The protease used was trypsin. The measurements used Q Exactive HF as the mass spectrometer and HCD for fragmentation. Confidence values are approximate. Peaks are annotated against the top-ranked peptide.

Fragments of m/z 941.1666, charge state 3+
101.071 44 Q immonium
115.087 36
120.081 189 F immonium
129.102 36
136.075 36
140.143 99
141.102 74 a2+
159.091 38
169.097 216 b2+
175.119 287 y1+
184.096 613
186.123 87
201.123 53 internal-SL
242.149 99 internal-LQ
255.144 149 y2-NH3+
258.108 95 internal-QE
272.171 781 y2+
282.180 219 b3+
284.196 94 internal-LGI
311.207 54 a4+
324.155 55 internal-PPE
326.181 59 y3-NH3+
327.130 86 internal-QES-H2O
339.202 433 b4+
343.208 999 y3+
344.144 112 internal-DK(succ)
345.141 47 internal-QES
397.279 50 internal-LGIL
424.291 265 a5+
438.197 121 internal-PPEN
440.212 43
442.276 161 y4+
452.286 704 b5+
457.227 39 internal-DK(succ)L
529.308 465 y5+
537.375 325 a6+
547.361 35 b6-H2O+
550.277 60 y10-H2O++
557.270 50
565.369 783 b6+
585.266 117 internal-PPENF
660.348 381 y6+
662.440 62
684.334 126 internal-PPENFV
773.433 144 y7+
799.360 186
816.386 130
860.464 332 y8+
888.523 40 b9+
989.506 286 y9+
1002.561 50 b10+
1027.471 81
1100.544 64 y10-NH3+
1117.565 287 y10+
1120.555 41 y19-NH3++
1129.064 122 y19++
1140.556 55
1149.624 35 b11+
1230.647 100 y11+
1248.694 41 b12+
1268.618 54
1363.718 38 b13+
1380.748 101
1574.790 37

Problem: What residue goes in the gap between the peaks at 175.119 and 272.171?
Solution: With a residue mass of 97.053, proline (P) matches the gap of 97.052.

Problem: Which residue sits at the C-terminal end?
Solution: R, arginine.

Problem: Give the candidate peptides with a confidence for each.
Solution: PALGILPPENFVDK(succ)LQESLMSVAPR
How sure: 0.90

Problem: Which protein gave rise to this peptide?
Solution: 4-aminobutyrate aminotransferase, mitochondrial (Abat, P61922), residues 129 to 153.

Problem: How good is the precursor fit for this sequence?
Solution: The calculated m/z comes out at 941.1650, for an error of +1.7 ppm.

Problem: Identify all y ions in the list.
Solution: y1, y2, y3, y4, y5, y6, y7, y8, y9, y10, y11 and y19.

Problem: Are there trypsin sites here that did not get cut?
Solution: The peptide contains none.